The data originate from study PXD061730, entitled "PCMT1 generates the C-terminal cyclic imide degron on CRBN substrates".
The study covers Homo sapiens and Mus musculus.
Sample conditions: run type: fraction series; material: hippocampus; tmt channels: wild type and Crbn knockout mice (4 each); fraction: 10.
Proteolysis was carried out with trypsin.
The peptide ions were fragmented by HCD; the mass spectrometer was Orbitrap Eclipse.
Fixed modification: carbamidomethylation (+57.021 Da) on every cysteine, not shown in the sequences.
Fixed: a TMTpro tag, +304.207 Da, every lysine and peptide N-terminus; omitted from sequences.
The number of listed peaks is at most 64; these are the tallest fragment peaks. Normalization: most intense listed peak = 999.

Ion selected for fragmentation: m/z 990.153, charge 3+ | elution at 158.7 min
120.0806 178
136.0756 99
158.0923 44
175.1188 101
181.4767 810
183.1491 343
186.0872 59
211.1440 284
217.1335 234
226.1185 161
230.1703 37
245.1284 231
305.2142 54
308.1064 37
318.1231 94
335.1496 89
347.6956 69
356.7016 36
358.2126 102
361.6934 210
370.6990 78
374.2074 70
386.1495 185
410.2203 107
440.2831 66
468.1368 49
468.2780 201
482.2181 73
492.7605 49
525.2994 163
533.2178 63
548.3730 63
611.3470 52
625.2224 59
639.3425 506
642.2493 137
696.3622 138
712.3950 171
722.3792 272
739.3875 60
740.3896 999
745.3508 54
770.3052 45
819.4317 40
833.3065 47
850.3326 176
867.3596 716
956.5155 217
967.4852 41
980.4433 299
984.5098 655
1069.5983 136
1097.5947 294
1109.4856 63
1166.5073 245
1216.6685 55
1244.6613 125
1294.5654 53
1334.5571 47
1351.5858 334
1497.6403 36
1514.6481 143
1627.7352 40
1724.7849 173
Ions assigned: {"y1": 175.1188, "y2": 335.1496, "y3": 482.2181, "y4": 642.2493, "y5": 770.3052, "y6": 867.3596, "y7": 980.4433, "y8": 1109.4856, "y9": 1166.5073, "y10": 1294.5654, "y11": 1351.5858, "y12": 1514.6481, "y13": 1627.7352, "y14": 1724.7849, "b1": 468.2780, "b2": 525.2994, "b3": 639.3425, "b4": 740.3896, "b6": 984.5098, "b7": 1097.5947, "b8": 1244.6613, "y1-NH3": 158.0923, "y2-NH3": 318.1231, "y4-NH3": 625.2224, "y6-NH3": 850.3326, "y11-NH3": 1334.5571, "b4-H2O": 722.3792, "b5-H2O": 819.4317, "b6-NH3": 967.4852, "a1": 440.2831, "a3": 611.3470, "a4": 712.3950, "a6": 956.5155, "a7": 1069.5983, "a8": 1216.6685, "int PL-CO": 183.1491, "int GQ": 186.0872, "int PL": 211.1440, "int PF-CO": 217.1335, "int PQ": 226.1185, "int PF": 245.1284, "int CF": 308.1064, "int PFL": 358.2126, "int PLY": 374.2074, "int PQC": 386.1495, "int CFC": 468.1368, "int PQCF": 533.2178, "Imm-F": 120.0806, "Imm-Y": 136.0756, "intact tag": 305.2142}
Proposed sequence: YGNTPFLFPLYGQGELPQCFCR
Certainty: near certain
Modifications: only the fixed ones | Monoisotopic mass: 2967.4372 Da | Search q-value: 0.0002 | Neutral mass: 2967.437 Da | Order not shown by the fragments: P5-F6